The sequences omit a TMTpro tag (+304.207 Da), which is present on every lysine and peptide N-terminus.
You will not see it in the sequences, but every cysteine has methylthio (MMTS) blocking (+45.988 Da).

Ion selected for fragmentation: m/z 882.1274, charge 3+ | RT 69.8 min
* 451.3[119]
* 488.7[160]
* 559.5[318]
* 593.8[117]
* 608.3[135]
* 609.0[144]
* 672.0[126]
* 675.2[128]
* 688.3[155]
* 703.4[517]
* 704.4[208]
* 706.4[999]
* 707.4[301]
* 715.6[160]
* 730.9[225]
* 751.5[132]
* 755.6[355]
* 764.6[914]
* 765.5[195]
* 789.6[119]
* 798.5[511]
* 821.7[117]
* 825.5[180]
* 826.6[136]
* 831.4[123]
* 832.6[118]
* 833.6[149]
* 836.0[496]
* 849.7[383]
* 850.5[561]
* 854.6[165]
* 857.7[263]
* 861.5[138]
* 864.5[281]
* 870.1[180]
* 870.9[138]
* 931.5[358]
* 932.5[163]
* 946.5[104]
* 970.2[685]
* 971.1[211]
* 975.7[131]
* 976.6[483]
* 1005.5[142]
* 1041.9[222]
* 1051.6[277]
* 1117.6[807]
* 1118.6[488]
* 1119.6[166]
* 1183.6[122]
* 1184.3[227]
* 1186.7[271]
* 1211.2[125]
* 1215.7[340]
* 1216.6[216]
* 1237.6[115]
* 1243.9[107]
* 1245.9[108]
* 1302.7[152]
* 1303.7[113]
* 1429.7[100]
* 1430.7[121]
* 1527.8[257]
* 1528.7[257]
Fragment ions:
| m/z | ion |
|---|---|
| 608.3 | y(12)^2+ |
| 703.4 | y(7) |
| 704.4 | y(7) M+1 |
| 706.4 | b(4) |
| 707.4 | b(4) M+1 |
| 715.6 | b(12)^2+ or y(15)^2+ |
| 764.6 | y(16)^2+ |
| 831.4 | y(8) |
| 857.7 | y(17)^2+ |
| 931.5 | b(7) |
| 932.5 | b(7) M+1 |
| 970.2 | y(20)^2+ |
| 1005.5 | y(10) |
| 1117.6 | b(8) |
| 1118.6 | y(11) |
| 1119.6 | y(11) M+1 |
| 1215.7 | y(12) |
| 1216.6 | y(12) M+1 |
| 1302.7 | y(13) |
| 1303.7 | y(13) M+1 |
| 1429.7 | b(12) |
| 1430.7 | y(15) |
| 1527.8 | y(16) |
| 1528.7 | y(16) M+1 |
Peptide call: SQSVPGAWPGASPLSSQPLSGSSR
Conf.: high, 90%
Alternative assignments: none
Mods: only the fixed ones; Chemical formula: C108[13C]7H183N31[15N]2O38; Theoretical neutral mass: 2643.3577 Da; Bond coverage: 10 of 23

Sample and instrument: The sample was prepared from Homo sapiens. Conditions of this sample: strain: neuroblastoma cell line expressing inducible ALK-BirA*; material: cells; extract: streptavidin pull-down of biotinylated proteins. Proteolysis was carried out with trypsin. MS instrument: Orbitrap Fusion Lumos | fragmentation: CID. Fragment tolerance: 0.5 m/z.